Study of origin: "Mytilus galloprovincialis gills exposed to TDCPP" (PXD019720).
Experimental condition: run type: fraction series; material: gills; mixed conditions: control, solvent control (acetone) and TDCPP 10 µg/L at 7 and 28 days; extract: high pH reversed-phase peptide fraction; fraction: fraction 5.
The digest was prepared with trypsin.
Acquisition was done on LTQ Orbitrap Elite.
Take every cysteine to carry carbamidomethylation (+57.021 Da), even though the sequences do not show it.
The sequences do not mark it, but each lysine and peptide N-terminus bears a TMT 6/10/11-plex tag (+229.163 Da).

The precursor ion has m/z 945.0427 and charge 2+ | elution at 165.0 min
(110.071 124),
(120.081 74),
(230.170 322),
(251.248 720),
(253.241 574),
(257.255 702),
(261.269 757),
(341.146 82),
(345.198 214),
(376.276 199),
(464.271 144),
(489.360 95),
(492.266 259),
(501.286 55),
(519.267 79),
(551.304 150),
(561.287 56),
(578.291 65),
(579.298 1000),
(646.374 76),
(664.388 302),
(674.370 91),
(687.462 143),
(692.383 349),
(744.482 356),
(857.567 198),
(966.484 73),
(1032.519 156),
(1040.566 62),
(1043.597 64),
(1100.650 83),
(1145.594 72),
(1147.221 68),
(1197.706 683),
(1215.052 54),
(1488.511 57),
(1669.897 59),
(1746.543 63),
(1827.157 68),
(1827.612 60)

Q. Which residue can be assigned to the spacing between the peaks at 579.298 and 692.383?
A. A difference of 113.085 is observed; it matches leucine or isoleucine (L/I), residue mass 113.084.

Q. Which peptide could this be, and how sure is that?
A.
  DFSIPGGELGPTLK | firm

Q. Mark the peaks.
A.
579.30 → b3
1197.71 → y10
744.48 → y5
692.38 → b4
230.17 → whole tag
664.39 → a4
492.27 → b2
345.20 → b1
376.28 → y1
857.57 → y6
1032.52 → b8
551.30 → a3
464.27 → a2
687.46 → y4
489.36 → y2
674.37 → b4-H2O
1100.65 → y9
341.15 → internal-PGGE
120.08 → imm F
561.29 → b3-H2O

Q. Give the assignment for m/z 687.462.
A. It is y4 at m/z 687.462: the last 4 residues (PTLK), charge 1+.

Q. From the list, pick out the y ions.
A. y1, y2, y4, y5, y6, y9 and y10.

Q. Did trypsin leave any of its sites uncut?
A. There are none.

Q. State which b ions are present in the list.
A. b1, b2, b3, b4 and b8.